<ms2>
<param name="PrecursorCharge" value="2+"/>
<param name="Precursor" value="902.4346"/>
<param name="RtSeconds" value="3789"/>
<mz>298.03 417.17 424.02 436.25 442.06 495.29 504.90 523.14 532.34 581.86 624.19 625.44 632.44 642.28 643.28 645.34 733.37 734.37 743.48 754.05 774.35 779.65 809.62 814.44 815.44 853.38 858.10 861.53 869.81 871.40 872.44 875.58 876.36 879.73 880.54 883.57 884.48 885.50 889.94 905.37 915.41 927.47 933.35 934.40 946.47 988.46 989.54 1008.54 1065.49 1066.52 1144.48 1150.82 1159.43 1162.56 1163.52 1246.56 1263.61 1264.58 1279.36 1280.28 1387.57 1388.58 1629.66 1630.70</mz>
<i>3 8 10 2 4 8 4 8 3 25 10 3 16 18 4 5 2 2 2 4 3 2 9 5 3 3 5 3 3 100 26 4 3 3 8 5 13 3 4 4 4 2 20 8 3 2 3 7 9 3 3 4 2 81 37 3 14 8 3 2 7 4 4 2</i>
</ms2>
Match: (pyro)-QWGSVTPGHPELDLER [confident, 99%]
Mods: cyclisation to pyroglutamate on the N-terminus; Elemental formula: C80H118N22O26; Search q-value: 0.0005; Stretches of unproven order: Q1-W2, G3-S4, L14-E15
Peak identities:
298.03: b2
417.17: y3
424.02: b4-18
442.06: b4
504.90: y8^2
523.14: b5-18
532.34: y4
581.86: y10^2
624.19: b6-18
632.44: y11^2
642.28: b6
643.28: b6 13C
645.34: y5
754.05: y14^2
774.35: y6
853.38: y7-18
871.40: y7
872.44: y7 13C
905.37: a9
915.41: b9-18
933.35: b9
934.40: b9 13C
1008.54: y8
1065.49: y9
1066.52: y9 13C
1144.48: y10-18
1159.43: b11
1162.56: y10
1163.52: y10 13C
1246.56: y11-17
1263.61: y11
1264.58: y11 13C
1387.57: b13
1388.58: b13 13C
1629.66: b15
1630.70: b15 13C

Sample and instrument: The peptides result from digestion with trypsin. Note that the data were acquired on LTQ Orbitrap Velos with CID fragmentation. MS2 resolution: low (0.5 m/z tolerance).